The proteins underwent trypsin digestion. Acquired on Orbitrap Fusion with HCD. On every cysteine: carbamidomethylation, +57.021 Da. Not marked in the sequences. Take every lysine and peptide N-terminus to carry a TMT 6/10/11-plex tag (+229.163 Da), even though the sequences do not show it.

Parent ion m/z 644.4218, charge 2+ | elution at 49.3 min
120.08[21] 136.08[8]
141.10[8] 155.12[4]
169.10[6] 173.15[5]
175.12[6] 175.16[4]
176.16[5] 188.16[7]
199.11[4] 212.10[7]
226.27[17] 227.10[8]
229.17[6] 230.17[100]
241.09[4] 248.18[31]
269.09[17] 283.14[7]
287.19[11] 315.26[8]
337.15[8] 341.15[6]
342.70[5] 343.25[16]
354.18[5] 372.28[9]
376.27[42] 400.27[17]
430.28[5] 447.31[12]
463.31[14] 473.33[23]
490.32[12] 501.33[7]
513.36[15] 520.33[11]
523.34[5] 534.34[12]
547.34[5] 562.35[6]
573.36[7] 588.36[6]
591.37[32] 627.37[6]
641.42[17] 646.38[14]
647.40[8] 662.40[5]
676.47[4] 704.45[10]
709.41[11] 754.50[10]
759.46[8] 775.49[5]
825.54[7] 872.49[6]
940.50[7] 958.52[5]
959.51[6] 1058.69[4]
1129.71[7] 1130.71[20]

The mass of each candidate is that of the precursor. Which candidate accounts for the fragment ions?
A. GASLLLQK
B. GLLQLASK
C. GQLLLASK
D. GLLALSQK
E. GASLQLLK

Pick B, GLLQLASK. For the b and y ions, the match counts are 3 for A, 11 for B, 8 for C, 8 for D and 3 for E.

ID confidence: confident, 99%
Annotated peaks: {"376.27": "y1", "463.31": "y2", "534.34": "y3", "775.49": "y5", "501.33": "y7(2+)", "287.19": "b1", "400.27": "b2", "513.36": "b3", "641.42": "b4", "754.50": "b5", "825.54": "b6", "372.28": "a2", "230.17": "intact tag"}